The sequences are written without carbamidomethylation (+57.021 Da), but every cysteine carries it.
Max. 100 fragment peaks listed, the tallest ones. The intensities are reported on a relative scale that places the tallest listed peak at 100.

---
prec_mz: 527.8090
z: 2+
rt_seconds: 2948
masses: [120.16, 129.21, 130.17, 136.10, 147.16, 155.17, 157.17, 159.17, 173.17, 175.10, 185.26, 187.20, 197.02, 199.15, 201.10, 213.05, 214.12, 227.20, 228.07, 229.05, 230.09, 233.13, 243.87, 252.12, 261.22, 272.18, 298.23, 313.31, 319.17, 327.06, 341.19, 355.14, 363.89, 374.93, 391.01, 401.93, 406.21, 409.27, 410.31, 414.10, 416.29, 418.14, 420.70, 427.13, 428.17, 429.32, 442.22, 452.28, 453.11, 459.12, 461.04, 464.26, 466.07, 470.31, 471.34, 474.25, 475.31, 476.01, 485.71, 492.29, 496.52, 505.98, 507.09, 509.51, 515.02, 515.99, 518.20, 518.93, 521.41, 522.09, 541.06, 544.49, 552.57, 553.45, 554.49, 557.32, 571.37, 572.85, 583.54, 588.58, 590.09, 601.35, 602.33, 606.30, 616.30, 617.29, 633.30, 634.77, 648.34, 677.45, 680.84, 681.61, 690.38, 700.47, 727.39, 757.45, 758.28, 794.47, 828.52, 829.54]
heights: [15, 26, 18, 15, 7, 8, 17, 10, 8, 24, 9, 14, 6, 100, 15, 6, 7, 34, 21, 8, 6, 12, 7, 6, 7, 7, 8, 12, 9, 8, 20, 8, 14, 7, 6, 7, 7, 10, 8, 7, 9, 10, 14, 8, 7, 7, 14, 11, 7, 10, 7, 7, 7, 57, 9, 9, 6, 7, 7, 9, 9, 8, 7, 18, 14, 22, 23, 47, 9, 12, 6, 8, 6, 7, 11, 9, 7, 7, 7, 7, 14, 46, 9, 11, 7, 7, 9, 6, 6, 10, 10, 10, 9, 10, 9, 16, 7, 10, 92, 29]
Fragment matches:
m/z 175.10: y1
m/z 470.31: y4
m/z 601.35: y5
m/z 700.47: y6
m/z 757.45: y7
m/z 828.52: y8
m/z 227.20: b2
m/z 298.23: b3
m/z 157.17: y1-H2O
m/z 452.28: y4-H2O
m/z 199.15: a2
m/z 518.93: precursor-H2O++
m/z 471.34: y4 M+1
m/z 602.33: y5 M+1
m/z 758.28: y7 M+1
m/z 829.54: y8 M+1
Sequence: LIAGVMPPTR [very high, 99%]
PTMs: none
Chemical formula: C47H83N13O12S
Monoisotopic mass: 1053.6005 Da
Error: +2.8 ppm
Intensity explained: 38%
Backbone bonds with an ion: 6 of 9
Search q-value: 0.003
Residues the ladder does not order: P7-T9

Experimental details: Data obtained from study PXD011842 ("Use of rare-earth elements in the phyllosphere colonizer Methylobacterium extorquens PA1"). The origin of the sample is Methylorubrum extorquens PA1. Conditions of this sample: strain: PA1; material: bacterial cells; setting: in planta (Arabidopsis thaliana phyllosphere). For digestion, trypsin was used. Note that the data were acquired on Orbitrap Fusion with HCD fragmentation. Fragment tolerance: 0.5 m/z.